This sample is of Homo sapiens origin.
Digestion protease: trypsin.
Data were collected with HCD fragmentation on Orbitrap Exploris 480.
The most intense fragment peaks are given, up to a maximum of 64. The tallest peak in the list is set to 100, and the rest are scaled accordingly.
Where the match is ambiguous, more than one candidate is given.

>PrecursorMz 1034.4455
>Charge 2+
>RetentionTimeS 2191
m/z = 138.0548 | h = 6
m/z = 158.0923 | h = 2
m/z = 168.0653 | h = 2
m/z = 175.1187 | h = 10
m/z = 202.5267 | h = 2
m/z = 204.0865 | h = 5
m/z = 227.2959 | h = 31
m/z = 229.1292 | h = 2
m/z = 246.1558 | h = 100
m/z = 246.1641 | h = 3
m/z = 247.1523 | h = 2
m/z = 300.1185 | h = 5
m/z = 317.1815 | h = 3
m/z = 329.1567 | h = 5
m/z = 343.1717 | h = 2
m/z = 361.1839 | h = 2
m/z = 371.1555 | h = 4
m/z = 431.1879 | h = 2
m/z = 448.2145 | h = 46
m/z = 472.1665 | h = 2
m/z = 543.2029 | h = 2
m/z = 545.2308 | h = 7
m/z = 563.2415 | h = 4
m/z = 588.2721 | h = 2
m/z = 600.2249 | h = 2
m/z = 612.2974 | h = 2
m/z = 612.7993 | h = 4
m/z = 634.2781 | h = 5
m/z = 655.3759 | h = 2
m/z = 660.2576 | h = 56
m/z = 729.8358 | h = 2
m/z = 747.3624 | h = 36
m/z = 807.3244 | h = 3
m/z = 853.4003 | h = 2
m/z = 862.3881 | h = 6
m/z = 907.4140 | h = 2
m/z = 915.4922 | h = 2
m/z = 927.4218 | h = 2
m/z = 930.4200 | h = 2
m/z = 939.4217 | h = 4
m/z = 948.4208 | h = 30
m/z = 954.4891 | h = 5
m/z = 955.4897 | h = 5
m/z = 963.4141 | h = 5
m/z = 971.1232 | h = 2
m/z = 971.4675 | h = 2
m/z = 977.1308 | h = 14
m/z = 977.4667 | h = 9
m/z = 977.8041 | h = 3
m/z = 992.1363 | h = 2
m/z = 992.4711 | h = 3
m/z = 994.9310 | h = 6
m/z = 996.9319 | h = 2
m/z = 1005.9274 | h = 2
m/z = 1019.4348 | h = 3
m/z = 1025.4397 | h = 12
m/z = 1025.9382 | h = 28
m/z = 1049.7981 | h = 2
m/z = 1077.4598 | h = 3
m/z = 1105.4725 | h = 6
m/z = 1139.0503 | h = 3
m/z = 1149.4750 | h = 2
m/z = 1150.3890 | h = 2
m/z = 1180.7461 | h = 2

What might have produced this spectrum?
- GDRSEDFGVNEDLADSDAR: 99%

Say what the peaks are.
y_1-NH3	158.0923
y_1	175.1187
y_2-NH3	229.1292
y_2	246.1558
b_3	329.1567
y_3-H2O	343.1717
y_3	361.1839
y_4-NH3	431.1879
y_4	448.2145
b_5	545.2308
y_5	563.2415
y_6	634.2781
b_6	660.2576
y_7	747.3624
b_7	807.3244
y_8	862.3881
y_17-H2O 2+	939.4217
y_17 2+	948.4208
b_9	963.4141
y_18-H2O 2+	996.9319
y_18 2+	1005.9274
parent-H2O 2+	1025.4397
parent-NH3 2+	1025.9382
b_10	1077.4598
y_10	1105.4725

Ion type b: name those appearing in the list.
b3, b5, b6, b7, b9 and b10.

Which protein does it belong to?
Annexin A1 (ANXA1, P04083), residues 186 to 204.

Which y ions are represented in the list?
y1, y2, y3, y4, y5, y6, y7, y8, y10, y17 and y18.